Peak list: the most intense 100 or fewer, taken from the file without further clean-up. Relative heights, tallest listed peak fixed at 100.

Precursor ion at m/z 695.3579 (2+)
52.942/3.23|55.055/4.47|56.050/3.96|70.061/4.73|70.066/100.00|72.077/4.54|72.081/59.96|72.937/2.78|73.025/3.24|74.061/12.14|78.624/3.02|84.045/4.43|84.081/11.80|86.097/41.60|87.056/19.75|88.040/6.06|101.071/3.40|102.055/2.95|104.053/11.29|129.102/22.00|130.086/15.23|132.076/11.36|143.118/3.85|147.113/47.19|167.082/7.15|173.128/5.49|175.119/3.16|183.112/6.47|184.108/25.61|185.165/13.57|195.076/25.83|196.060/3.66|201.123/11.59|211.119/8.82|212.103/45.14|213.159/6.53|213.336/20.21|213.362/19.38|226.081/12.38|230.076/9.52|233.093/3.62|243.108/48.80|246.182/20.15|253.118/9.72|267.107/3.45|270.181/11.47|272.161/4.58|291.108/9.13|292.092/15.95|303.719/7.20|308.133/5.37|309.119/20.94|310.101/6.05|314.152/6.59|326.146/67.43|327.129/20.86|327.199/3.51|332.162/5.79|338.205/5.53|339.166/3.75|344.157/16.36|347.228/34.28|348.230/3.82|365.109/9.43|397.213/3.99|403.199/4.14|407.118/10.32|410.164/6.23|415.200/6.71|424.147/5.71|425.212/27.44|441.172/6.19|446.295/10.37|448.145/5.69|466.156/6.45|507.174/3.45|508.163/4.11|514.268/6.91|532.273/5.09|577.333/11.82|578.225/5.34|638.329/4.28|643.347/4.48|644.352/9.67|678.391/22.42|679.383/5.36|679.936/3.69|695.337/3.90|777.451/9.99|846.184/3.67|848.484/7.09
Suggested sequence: NPNDTAVTMVTVK
Match confidence: 99%
Molecular formula: C58H100N16O21S; Precursor error: +3.1 ppm; Explained intensity: 60%; Backbone bonds with an ion: 12 of 12; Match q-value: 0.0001; Observed mass: 1388.701 Da; Order not shown by the fragments: none
Ion assignments: 147.113 -> y1; 246.182 -> y2; 347.228 -> y3; 446.295 -> y4; 577.333 -> y5; 678.391 -> y6; 777.451 -> y7; 848.484 -> y8; 638.329 -> y12^2; 212.103 -> b2; 326.146 -> b3; 441.172 -> b4; 129.102 -> y1-H2O; 130.086 -> y1-NH3; 195.076 -> b2-NH3; 308.133 -> b3-H2O; 309.119 -> b3-NH3; 424.147 -> b4-NH3; 87.056 -> a1; 184.108 -> a2; 173.128 -> internal VT-CO; 183.112 -> internal VT-H2O; 201.123 -> internal VT; 230.076 -> internal ND; 233.093 -> internal TM; 272.161 -> internal TAV; 314.152 -> internal VTM-H2O; 327.129 -> internal PND; 332.162 -> internal VTM; 403.199 -> internal AVTM; 70.066 -> Imm-P; 72.081 -> Imm-V; 74.061 -> Imm-T; 84.081 -> Imm-K-NH3; 88.040 -> Imm-D; 104.053 -> Imm-M; 348.230 -> y3 M+1

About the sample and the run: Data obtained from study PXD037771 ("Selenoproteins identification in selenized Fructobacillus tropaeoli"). The sample analysed here came from Fructobacillus tropaeoli. Protease used: trypsin. Mass spectrometer Q Exactive HF, fragmentation HCD.